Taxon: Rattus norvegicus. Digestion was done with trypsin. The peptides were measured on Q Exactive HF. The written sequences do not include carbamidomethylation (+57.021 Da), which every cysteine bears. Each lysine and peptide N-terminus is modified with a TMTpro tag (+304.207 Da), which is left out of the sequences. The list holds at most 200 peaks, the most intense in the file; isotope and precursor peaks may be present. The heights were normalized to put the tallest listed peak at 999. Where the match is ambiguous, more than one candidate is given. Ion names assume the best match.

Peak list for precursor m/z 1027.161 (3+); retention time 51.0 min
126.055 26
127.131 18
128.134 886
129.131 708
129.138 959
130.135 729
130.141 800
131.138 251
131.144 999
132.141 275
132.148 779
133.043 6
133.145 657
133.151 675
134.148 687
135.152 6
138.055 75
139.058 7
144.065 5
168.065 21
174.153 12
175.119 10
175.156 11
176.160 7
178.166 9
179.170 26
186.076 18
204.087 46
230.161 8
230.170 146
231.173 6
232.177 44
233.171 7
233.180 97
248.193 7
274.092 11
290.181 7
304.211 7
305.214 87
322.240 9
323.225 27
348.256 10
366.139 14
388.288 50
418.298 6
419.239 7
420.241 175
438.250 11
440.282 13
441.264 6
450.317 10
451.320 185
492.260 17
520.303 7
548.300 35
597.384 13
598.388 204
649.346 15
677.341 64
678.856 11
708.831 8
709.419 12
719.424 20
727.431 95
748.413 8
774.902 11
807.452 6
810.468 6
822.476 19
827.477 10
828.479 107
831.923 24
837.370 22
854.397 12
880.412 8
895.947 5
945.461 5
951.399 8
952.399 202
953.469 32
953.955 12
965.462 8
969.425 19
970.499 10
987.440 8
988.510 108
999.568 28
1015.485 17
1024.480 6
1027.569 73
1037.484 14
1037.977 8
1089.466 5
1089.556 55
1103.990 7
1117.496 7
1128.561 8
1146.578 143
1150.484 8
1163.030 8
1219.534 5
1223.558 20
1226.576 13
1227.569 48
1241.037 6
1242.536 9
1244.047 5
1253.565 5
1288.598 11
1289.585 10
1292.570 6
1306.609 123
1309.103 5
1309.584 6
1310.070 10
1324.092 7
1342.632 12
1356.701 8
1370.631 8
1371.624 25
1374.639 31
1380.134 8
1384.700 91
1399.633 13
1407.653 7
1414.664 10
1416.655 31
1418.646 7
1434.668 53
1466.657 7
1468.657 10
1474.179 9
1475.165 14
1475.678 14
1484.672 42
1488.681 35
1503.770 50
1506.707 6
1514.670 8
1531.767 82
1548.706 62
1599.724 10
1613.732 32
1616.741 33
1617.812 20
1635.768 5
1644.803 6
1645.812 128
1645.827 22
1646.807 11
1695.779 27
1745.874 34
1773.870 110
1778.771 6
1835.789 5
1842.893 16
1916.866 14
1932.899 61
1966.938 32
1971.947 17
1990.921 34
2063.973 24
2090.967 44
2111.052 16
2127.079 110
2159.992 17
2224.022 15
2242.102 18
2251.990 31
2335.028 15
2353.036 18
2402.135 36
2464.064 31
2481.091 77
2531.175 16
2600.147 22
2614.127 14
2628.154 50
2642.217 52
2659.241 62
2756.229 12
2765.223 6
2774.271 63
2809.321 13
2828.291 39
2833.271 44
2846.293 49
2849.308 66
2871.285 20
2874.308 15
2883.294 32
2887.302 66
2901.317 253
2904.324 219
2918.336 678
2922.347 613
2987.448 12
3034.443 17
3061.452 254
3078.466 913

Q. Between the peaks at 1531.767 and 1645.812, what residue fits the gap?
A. The match is asparagine (N): gap 114.045, residue mass 114.043.

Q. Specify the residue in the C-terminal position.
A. Lysine [K].

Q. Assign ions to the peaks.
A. 451.32: y1; 598.39: y2; 727.43: y3; 828.48: y4; 988.51: y5; 1089.56: y6; 1146.58: y7; 1306.61: y8; 1434.67: y9; 1548.71: y10; 1695.78: y11; 420.24: b1; 548.30: b2; 677.34: b3; 837.37: b4; 952.40: b5; 1384.70: b6; 1531.77: b7; 1645.81: b8; 1773.87: b9; 1990.92: b11; 2251.99: b13; 2353.04: b14; 709.42: y3-H2O; 810.47: y4-H2O; 970.50: y5-H2O; 1128.56: y7-H2O; 1288.60: y8-H2O; 1289.59: y8-NH3; 1416.66: y9-H2O; 708.83: y9-H2O(2+); 2111.05: y12-NH3; 2642.22: y16-H2O; 1916.87: b10-NH3; 1037.48: b12-H2O(2+); 1117.50: b13-H2O(2+); 2335.03: b14-H2O; 2464.06: b15-H2O; 520.30: a2; 649.35: a3; 1356.70: a6; 1503.77: a7; 1617.81: a8; 1745.87: a9; 822.48: int KFNQ; 133.04: Imm-C(cam); 305.21: cleaved tag; 127.13: reporter ion; 128.13: reporter ion; 129.13: reporter ion; 129.14: reporter ion; 130.14: reporter ion; 130.14: reporter ion; 131.14: reporter ion; 131.14: reporter ion; 132.14: reporter ion; 132.15: reporter ion; 133.15: reporter ion; 133.15: reporter ion; 134.15: reporter ion; 135.15: reporter ion; 1037.98: b12-H2O(2+) isotope; 1646.81: b8 isotope

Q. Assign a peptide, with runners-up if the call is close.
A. DQECDKFNQCGTCTEFK
Estimated confidence: confident
Could also be: none found